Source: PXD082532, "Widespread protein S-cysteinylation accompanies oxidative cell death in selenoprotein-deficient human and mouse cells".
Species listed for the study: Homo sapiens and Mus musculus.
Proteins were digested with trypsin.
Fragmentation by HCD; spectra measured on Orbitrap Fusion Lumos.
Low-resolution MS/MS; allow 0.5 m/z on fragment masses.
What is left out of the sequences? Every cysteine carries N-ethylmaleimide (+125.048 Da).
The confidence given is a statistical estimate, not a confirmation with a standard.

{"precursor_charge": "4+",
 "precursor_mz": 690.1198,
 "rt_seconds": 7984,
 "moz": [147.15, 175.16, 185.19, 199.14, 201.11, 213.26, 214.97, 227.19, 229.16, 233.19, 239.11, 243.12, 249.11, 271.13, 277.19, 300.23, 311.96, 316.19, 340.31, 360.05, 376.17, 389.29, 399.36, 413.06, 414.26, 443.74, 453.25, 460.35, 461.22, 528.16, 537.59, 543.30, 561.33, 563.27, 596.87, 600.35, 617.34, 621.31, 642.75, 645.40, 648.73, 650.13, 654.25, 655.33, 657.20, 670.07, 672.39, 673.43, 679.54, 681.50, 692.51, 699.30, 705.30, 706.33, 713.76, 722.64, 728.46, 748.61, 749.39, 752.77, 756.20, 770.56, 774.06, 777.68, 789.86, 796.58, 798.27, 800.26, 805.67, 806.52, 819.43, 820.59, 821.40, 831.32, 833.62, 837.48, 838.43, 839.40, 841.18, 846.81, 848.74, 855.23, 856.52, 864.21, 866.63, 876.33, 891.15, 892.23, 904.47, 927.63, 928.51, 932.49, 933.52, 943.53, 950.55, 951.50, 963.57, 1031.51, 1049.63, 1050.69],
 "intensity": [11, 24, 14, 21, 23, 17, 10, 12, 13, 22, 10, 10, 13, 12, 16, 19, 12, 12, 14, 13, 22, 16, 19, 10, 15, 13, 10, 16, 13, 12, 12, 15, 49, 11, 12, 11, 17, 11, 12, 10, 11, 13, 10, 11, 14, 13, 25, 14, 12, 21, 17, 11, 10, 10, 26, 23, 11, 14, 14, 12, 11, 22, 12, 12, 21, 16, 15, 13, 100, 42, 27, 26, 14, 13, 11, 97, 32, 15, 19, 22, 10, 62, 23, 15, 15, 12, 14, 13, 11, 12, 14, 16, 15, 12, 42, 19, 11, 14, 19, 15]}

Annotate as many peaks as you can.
[(316.19, "y3"), (413.06, "y4"), (657.20, "y6"), (243.12, "b2"), (1049.63, "b10"), (837.48, "b16^2+"), (943.53, "b18^2+"), (1031.51, "b10-18"), (1050.69, "b10 iso1")]

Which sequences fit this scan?
NQPRGPVGNEPLVTDVVLQSFPPLPS (99%)

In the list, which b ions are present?
b2, b10, b16 and b18.

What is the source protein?
Kinesin-like protein KIF23 (KIF23, Q02241, Homo sapiens), residues 457 to 482.

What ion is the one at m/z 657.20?
mz=657.20; ion=y6; description=the last 6 residues (FPPLPS), charge 1+